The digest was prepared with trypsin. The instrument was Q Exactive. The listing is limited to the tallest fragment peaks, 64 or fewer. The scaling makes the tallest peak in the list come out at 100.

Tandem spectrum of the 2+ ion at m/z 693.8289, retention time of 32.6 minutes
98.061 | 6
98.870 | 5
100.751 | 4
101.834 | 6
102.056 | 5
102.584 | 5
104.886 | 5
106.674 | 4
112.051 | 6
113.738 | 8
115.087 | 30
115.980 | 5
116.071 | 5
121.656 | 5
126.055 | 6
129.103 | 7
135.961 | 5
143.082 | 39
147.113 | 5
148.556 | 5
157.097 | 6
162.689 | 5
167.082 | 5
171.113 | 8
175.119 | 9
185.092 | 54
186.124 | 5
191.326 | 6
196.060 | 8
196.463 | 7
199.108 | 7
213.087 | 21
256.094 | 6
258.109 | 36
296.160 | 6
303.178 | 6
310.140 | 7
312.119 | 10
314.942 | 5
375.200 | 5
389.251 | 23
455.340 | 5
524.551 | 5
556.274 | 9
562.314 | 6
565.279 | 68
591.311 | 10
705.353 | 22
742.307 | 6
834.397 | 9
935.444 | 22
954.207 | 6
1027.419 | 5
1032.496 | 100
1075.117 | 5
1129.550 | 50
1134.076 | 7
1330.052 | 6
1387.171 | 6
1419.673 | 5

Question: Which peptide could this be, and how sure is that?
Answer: AADPPTENSDITR
ID confidence: almost certain, 99%

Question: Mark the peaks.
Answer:
  102.056 immonium E
  115.087 a2
  143.082 b2
  171.113 int PT-CO
  175.119 y1
  185.092 int DP-CO
  199.108 int PT
  213.087 int DP
  258.109 b3
  296.160 int PPT
  310.140 int DPP
  389.251 y3
  556.274 y10-H2O²⁺
  565.279 y10²⁺
  591.311 y5
  705.353 y6
  834.397 y7
  935.444 y8
  1032.496 y9
  1129.550 y10